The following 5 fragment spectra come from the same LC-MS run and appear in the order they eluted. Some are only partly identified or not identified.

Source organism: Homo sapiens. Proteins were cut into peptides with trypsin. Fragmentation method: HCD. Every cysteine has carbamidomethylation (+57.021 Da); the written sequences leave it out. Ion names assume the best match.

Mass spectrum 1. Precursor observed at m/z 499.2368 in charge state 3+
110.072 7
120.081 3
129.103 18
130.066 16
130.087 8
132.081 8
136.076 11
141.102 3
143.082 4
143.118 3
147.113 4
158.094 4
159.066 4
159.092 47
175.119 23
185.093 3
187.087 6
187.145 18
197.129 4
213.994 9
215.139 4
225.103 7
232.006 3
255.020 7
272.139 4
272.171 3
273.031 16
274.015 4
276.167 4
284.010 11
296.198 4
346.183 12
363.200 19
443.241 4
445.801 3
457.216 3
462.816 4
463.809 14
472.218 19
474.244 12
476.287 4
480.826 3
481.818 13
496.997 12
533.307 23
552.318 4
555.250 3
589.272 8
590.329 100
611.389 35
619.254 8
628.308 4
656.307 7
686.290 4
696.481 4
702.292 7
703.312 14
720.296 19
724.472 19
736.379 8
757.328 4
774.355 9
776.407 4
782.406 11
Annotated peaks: 175.119 is y1 +R, 276.167 is y2 +T, 363.200 is y3 +S, 476.287 is y4 +L, 533.307 is y5 +G, 590.329 is y6 +G, 776.407 is y7 +W, 272.139 is b2 +DR, 472.218 is b4 +AE, 619.254 is b5 +M[+15.9949], 720.296 is b6 +T, 158.094 is y1-NH3, 656.307 is b6-CH4SO, 702.292 is b6-H2O, 159.092 is immonium W
Rank 1: DRAEM[+15.9949]TWGGLSTR
Match confidence: confident, 99%
Runners-up: none close

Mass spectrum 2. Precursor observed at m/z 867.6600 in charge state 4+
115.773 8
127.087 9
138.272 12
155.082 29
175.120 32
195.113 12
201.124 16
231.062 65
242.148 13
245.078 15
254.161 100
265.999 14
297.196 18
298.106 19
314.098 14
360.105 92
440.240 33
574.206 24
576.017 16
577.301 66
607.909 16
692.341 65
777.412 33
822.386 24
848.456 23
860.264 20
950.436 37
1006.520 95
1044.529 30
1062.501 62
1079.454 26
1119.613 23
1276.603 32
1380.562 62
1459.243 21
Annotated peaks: 175.120 is y1 +R, 440.240 is y3 +HQ, 777.412 is y6 +SLH, 848.456 is y7 +A, 1006.520 is y9 +GT, 1119.613 is y10 +L, 254.161 is b2 +RP, 577.301 is b5 +PPE, 692.341 is b6 +D, 950.436 is b8 +EE, 1079.454 is b9 +E, 1380.562 is b12 +EGD, 127.087 is int. PG-CO, 155.082 is int. PG, 195.113 is int. PP, 201.124 is int. TV, 245.078 is int. ED
Rank 1: RPPPEDEEEEGDPGLGTVEDQALGTASLHHQR via the M+1 peak
Match confidence: leaning, 70%
Runners-up: RPPPEDEEEEGDPGLGTVEDQ[+0.9840]ALGTASLHHQR (doubtful, 20%)

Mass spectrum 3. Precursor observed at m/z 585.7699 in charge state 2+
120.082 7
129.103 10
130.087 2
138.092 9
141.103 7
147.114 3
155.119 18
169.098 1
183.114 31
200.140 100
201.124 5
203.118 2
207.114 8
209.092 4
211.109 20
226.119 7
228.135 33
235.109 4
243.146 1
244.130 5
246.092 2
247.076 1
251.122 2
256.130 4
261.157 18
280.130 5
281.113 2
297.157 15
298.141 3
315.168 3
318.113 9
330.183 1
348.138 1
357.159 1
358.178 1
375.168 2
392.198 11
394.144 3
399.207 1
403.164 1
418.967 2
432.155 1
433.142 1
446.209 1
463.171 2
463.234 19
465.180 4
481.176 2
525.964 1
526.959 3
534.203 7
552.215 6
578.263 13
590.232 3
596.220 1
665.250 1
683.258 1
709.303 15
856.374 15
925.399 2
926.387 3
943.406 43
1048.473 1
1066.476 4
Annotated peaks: 147.114 is y1 +K, 261.157 is y2 +N, 392.198 is y3 +M, 463.234 is y4 +A, 578.263 is y5 +D, 709.303 is y6 +M, 856.374 is y7 +F, 943.406 is y8 +S, 228.135 is b2 +NL, 315.168 is b3 +S, 129.103 is y1-H2O, 130.087 is y1-NH3, 243.146 is y2-H2O, 244.130 is y2-NH3, 375.168 is y3-NH3, 446.209 is y4-NH3, 925.399 is y8-H2O, 926.387 is y8-NH3, 211.109 is b2-NH3, 297.157 is b3-H2O, 298.141 is b3-NH3, 200.140 is a2, 183.114 is int. LS-H2O, 201.124 is int. LS, 207.114 is int. SF-CO, 235.109 is int. SF, 246.092 is int. MN, 247.076 is int. MD, 318.113 is int. MDA, 394.144 is int. FMD, 432.155 is int. DAMN, 465.180 is int. FMDA, 481.176 is int. SFMD, 120.082 is immonium F
Rank 1: NLSFMDAMNK
Match confidence: confident, 99%
Runners-up: none close

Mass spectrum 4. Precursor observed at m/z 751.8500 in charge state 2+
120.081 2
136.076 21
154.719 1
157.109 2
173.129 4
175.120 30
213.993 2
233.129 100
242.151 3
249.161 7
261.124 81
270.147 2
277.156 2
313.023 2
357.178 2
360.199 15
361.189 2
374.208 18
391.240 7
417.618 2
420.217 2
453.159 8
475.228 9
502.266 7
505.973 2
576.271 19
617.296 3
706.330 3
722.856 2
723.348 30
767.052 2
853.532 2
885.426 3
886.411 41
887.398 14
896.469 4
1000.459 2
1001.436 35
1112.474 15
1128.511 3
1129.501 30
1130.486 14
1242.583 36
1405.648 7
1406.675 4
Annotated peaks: 175.120 is y1 +R, 360.199 is y3 +AN, 475.228 is y4 +N[+0.9840], 576.271 is y5 +T, 723.348 is y6 +F, 886.411 is y7 +Y, 1001.436 is y8 +D, 1129.501 is y9 +Q, 1242.583 is y10 +L, 1405.648 is y11 +Y, 261.124 is b2 +PY, 374.208 is b3 +L, 502.266 is b4 +Q, 617.296 is b5 +D, 157.109 is y1-H2O, 1112.474 is y9-NH3, 233.129 is a2, 242.151 is int. LQ, 249.161 is int. YL-CO, 277.156 is int. YL, 357.178 is int. LQD, 120.081 is immonium F, 136.076 is immonium Y
Rank 1: PYLQDYFTN[+0.9840]ANR
Match confidence: leaning, 65%
Runners-up: PYLQDYFTNAN[+0.9840]R (doubtful, 35%)

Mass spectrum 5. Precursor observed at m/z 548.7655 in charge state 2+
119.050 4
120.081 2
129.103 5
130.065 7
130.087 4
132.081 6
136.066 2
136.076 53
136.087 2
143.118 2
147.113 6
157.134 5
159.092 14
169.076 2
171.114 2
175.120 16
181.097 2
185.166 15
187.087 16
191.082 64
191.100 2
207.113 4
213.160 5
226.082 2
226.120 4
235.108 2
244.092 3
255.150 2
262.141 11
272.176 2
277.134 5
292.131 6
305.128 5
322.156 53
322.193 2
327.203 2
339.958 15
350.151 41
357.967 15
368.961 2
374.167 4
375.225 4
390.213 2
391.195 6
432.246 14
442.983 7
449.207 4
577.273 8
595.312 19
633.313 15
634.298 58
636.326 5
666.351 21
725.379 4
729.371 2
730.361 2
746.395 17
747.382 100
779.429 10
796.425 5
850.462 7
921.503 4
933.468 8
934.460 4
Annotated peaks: 175.120 is y1 +R, 391.195 is y3 +SQ[+0.9840], 577.273 is y4 +W, 634.298 is y5 +G, 747.382 is y6 +L, 933.468 is y7 +W, 350.151 is b2 +YW, 374.167 is y3-NH3, 729.371 is y6-H2O, 730.361 is y6-NH3, 322.156 is a2, 143.118 is int. LG-CO, 171.114 is int. LG, 136.076 is immonium Y, 159.092 is immonium W
Rank 1: YWLGWSQ[+0.9840]R
Match confidence: confident, 99%
Runners-up: none close